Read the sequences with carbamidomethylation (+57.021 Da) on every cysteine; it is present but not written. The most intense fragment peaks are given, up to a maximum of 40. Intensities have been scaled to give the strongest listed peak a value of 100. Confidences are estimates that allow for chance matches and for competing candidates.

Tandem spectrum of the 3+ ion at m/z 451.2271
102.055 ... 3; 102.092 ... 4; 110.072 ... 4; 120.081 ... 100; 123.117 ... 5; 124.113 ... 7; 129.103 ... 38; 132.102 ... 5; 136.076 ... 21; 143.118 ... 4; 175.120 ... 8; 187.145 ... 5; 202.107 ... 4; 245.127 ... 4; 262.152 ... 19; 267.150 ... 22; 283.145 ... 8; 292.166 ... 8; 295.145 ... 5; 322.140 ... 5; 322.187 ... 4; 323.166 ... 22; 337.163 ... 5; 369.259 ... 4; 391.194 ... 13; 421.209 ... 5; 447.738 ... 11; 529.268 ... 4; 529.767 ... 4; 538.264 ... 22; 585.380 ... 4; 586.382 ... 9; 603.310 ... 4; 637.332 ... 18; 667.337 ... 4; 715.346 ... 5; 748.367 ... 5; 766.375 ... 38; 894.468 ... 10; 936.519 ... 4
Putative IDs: {"FFYKEVFESR": "almost certain, 99%"}
Modifications: none; Chemical formula: C66H90N14O17; Calculated mass: 1350.6608 Da; Precursor mass error: -1.0 ppm; Cleavages seen: 8 of 9; From protein: A-kinase anchor protein 3 (AKAP3, O75969); Location: 240-249; Organism: Homo sapiens; Measured neutral mass: 1350.659 Da; Residues whose order the peaks leave open: none
Peaks accounted for:
m/z 102.055: imm. E
m/z 120.081: imm. F
m/z 136.076: imm. Y
m/z 175.120: y1
m/z 245.127: y2-NH3
m/z 262.152: y2
m/z 267.150: a2
m/z 292.166: internal YK
m/z 295.145: b2
m/z 391.194: y3
m/z 421.209: internal YKE
m/z 447.738: y7++
m/z 529.268: y8++
m/z 529.767: y8++ isotope
m/z 538.264: y4
m/z 637.332: y5
m/z 715.346: b5
m/z 748.367: y6-H2O
m/z 766.375: y6
m/z 894.468: y7

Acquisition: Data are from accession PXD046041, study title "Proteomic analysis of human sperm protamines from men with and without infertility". The biological material was derived from Homo sapiens. Hypotonic sperm lysis, reduction/alkylation, HCl acid extraction and TCA precipitation of protamines; SDS-PAGE protamine 1/2 bands digested with trypsin, chymotrypsin or elastase; nanoLC C18 30 min gradient, Orbitrap Fusion Lumos data-dependent MS/MS. Sample conditions: material: sperm; extract: acid-extracted protamines, gel bands of protamine 1 and 2. Proteolysis was carried out with trypsin. The spectra were recorded on Orbitrap Fusion Lumos.